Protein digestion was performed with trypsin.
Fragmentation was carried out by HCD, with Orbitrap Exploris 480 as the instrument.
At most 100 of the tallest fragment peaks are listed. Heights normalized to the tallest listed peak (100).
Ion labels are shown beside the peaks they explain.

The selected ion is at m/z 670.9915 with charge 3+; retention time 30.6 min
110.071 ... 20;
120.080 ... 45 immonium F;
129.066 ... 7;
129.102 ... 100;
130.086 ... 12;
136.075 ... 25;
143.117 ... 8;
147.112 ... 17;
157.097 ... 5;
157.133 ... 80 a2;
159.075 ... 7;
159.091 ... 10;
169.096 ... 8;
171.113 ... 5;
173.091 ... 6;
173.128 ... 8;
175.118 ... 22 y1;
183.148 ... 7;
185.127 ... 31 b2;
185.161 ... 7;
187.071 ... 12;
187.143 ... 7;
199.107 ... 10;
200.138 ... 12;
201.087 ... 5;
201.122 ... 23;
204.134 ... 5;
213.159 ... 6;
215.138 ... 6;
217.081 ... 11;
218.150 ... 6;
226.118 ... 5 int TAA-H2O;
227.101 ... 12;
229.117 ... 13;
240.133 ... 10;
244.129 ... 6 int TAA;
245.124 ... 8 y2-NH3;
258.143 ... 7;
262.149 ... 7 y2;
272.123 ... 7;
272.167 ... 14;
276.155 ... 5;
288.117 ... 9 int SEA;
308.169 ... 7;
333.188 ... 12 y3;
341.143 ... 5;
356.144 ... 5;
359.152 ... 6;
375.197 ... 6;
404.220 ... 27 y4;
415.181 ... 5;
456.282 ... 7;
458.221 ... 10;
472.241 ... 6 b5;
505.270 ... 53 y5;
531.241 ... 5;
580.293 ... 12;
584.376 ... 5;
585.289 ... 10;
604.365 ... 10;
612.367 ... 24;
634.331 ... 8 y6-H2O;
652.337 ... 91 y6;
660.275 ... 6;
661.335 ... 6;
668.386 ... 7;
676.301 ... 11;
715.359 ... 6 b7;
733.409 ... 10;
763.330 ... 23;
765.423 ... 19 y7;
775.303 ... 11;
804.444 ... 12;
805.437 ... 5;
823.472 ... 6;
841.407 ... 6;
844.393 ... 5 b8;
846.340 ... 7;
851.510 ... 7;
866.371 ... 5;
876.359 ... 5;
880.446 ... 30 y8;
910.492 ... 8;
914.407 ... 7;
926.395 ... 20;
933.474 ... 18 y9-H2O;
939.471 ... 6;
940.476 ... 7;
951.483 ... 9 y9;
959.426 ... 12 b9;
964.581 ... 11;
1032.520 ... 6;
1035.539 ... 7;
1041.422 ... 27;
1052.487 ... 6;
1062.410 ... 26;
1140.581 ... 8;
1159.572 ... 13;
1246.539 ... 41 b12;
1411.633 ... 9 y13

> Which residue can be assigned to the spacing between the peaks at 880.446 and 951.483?
Between the peaks lies a gap of 71.037, matching alanine (A), for which the residue mass is 71.037.

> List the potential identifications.
AISEAKDEDTADIFTAASR
Confidence: very high

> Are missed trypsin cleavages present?
1 left uncut: after K6.

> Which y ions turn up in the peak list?
y1, y2, y3, y4, y5, y6, y7, y8, y9 and y13.

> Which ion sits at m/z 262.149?
Identity of m/z 262.149: y2 - the last 2 residues (SR), charge 1+.

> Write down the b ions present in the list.
b2, b5, b7, b8, b9 and b12.